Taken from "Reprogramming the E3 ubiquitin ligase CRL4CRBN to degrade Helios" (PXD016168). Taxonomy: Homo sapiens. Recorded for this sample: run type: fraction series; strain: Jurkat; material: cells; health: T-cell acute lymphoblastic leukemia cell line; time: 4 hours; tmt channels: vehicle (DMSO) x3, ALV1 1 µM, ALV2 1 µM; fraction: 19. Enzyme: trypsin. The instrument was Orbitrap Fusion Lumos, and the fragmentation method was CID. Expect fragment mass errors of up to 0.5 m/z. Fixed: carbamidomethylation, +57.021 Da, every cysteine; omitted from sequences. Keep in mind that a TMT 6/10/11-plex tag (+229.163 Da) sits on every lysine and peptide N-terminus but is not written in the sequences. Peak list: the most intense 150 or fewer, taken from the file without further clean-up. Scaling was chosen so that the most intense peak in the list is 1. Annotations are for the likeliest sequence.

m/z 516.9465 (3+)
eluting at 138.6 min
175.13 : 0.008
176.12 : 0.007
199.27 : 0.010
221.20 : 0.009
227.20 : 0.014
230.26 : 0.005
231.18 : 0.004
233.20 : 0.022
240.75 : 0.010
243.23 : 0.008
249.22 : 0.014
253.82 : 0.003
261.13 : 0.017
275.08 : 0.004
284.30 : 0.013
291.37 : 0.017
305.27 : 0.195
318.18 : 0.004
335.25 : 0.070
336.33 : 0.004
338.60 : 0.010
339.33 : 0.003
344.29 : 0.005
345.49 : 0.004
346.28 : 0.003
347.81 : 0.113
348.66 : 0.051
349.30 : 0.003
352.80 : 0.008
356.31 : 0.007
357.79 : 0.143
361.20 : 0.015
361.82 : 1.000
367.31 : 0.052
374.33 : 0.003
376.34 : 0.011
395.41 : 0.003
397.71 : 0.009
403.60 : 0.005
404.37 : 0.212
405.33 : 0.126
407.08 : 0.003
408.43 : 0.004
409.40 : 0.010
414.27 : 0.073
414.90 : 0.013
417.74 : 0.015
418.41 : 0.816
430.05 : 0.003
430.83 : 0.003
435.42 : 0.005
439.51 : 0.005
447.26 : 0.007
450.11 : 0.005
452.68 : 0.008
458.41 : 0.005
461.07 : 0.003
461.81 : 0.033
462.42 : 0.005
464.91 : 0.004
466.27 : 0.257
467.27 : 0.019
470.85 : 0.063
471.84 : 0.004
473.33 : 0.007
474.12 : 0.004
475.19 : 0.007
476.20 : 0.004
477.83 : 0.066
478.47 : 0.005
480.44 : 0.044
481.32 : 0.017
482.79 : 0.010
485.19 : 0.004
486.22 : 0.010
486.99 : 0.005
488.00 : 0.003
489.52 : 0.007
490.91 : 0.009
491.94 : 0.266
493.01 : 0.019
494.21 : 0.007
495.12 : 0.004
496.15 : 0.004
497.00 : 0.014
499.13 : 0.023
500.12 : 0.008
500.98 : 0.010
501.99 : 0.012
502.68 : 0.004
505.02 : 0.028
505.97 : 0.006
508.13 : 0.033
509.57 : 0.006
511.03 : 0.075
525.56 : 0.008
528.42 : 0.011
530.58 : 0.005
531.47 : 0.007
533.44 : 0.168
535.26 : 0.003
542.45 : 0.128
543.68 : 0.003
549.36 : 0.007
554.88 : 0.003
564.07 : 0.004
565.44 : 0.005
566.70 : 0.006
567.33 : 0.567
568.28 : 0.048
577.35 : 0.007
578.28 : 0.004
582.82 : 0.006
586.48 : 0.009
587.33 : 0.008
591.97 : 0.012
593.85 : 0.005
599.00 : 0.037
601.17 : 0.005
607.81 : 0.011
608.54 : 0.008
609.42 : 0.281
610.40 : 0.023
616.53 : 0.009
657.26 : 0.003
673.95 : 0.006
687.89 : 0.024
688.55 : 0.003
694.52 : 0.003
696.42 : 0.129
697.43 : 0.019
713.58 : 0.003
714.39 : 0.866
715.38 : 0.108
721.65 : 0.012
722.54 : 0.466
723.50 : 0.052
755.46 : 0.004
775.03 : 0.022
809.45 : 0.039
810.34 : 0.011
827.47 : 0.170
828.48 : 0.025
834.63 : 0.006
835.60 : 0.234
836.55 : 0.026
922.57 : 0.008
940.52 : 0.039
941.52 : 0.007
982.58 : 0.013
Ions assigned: y2 = 335.25, y3 = 466.27, y4 = 567.33, y5 = 714.39, y5 2+ = 357.79, y6 = 827.47, y6 2+ = 414.27, y7 = 940.52, y7 2+ = 470.85, b1 = 367.31, b2 = 480.44, b3 = 609.42, b3 2+ = 305.27, b4 = 722.54, b4 2+ = 361.82, b5 = 835.60, b5 2+ = 418.41, b6 2+ = 491.94, b7 2+ = 542.45, b9 2+ = 687.89, y5-H2O = 696.42, y6-H2O = 809.45, y7-H2O 2+ = 461.81, b7-H2O 2+ = 533.44, b8-H2O 2+ = 599.00, p-H2O 3+ = 511.03, y3 iso1 = 467.27, b2 iso1 = 481.32, y4 iso1 = 568.28, b3 iso1 = 610.40, y5-H2O iso1 = 697.43, y5 iso1 = 715.38, b4 iso1 = 723.50, y6-H2O iso1 = 810.34, y6 iso1 = 828.48, b5 iso1 = 836.55, y7 iso1 = 941.52
Best hit: HLEILFTMCR (very strong)
Calculated mass: 1547.8155 Da
Precursor mass error: +1.4 ppm
Explained intensity: 82%
Backbone bonds with an ion: 9 of 9
Species: Homo sapiens
Neutral mass: 1547.818 Da
Residues whose order the peaks leave open: none